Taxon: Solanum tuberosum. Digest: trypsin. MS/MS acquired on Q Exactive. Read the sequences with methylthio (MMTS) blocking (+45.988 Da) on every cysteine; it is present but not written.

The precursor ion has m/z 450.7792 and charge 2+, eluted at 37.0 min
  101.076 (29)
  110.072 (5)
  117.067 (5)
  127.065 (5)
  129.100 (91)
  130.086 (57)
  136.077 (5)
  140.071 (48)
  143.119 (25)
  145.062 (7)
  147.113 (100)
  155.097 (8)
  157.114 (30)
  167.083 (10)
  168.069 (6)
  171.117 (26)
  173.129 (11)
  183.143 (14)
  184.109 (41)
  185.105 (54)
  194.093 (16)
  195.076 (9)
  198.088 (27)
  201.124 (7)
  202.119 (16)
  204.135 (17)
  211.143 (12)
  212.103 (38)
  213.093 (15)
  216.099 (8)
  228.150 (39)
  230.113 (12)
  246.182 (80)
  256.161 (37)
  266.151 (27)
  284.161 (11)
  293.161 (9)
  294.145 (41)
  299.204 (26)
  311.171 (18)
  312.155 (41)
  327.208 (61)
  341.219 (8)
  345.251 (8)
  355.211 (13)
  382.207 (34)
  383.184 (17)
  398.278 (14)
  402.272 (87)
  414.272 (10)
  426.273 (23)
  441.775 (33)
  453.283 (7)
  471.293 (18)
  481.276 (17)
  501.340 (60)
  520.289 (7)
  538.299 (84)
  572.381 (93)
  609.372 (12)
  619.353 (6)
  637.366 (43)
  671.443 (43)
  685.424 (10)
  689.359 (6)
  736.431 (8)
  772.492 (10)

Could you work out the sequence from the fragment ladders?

The precursor ion (m/z 450.7792, charge 2+) has a neutral mass of 899.544 Da.

y ladder from the C-terminus, baseline water + proton = 19.018:
y1 147.113: +128.095 = K
y2 246.182: +99.069 = V
y3 345.251: +99.069 = V
y4 402.272: +57.021 = G
y5 501.340: +99.068 = V
y6 572.381: +71.041 = A
y7 671.443: +99.062 = V
y8 772.492: +101.049 = T
What is left from the last y ion to MH+: 128.06 = Q

The peptide in the match is QTVAVGVVK, at 899.544 Da by calculation.

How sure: secure
Fragment assignments:
* 130.09 = y1-NH3
* 147.11 = y1
* 173.13 = int(TV-CO)
* 201.12 = int(TV)
* 202.12 = a2
* 212.10 = b2-H2O
* 230.11 = b2
* 246.18 = y2
* 311.17 = b3-H2O
* 312.16 = b3-NH3
* 345.25 = y3
* 382.21 = b4-H2O
* 402.27 = y4
* 441.78 = prec-H2O^2+
* 481.28 = b5-H2O
* 501.34 = y5
* 538.30 = b6-H2O
* 572.38 = y6
* 637.37 = b7-H2O
* 671.44 = y7
* 736.43 = b8-H2O
* 772.49 = y8